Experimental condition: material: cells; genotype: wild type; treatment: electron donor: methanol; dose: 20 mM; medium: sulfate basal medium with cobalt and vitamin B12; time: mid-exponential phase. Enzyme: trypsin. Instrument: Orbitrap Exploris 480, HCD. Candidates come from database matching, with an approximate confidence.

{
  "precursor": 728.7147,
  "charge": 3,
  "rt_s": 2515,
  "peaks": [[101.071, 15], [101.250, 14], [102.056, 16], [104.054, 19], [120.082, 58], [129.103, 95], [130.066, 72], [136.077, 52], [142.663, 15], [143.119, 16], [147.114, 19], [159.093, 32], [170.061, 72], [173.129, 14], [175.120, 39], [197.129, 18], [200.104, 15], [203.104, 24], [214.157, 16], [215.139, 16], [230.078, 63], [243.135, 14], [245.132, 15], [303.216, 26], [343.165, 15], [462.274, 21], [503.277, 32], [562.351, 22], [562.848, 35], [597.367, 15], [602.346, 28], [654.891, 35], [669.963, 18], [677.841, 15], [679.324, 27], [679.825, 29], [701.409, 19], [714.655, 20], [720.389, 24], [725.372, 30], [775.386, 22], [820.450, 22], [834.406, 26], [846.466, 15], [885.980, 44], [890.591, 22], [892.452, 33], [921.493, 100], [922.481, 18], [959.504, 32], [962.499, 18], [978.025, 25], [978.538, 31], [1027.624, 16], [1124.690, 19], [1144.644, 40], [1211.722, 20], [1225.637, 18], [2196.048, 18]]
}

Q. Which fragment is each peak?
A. 102.056 -> E immonium, 104.054 -> M immonium, 159.093 -> W immonium, 175.120 -> y1, 230.078 -> b2, 343.165 -> b3, 503.277 -> y4, 602.346 -> y5, 677.841 -> b13++, 701.409 -> y6, 820.450 -> y15++, 885.980 -> y16++, 921.493 -> y17++, 959.504 -> y8, 978.025 -> y18++, 1225.637 -> b12

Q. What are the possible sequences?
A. DNIAMARPTAALEEVVWAAR (99%)

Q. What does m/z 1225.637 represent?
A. m/z 1225.637 corresponds to b12, i.e. the first 12 residues (DNIAMARPTAAL), charge 1+.

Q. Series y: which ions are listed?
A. y1, y4, y5, y6, y8, y15, y16, y17 and y18.